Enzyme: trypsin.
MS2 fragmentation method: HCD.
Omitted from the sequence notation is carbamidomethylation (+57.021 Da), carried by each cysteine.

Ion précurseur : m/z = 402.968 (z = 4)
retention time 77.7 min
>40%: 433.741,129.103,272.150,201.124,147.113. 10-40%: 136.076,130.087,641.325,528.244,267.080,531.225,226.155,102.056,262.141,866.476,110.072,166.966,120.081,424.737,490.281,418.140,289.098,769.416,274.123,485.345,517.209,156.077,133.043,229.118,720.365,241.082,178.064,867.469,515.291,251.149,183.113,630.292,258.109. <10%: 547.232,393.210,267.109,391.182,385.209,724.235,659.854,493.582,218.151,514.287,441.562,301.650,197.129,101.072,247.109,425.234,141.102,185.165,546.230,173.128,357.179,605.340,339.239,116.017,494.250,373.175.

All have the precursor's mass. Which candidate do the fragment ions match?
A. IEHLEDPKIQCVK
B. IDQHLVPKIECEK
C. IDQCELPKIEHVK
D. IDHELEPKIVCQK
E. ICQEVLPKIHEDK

Option: E; peptide: ICQEVLPKIHEDK. The matched b and y ions number 1 for A, 3 for B, 4 for C, 2 for D and 13 for E.

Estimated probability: 0.99
Fragment assignments: y1 (147.113), y2 (262.141), y3 (391.182), y4 (528.244), y5 (641.325), y6 (769.416), y6 2+ (385.209), y7 (866.476), y7 2+ (433.741), y8 2+ (490.281), b2 (274.123), b4 (531.225), b5 (630.292), y1-H2O (129.103), y1-NH3 (130.087), y3-H2O (373.175), y7-H2O 2+ (424.737), y7-NH3 2+ (425.234), y11-NH3 2+ (659.854), internal LPK (339.239), internal QEV (357.179), internal CQE (418.140), internal CQEV (517.209), internal PKIHE (605.340), internal PKIHED (720.365), imm. Q (101.072), imm. E (102.056), imm. H (110.072), imm. C(cam) (133.043)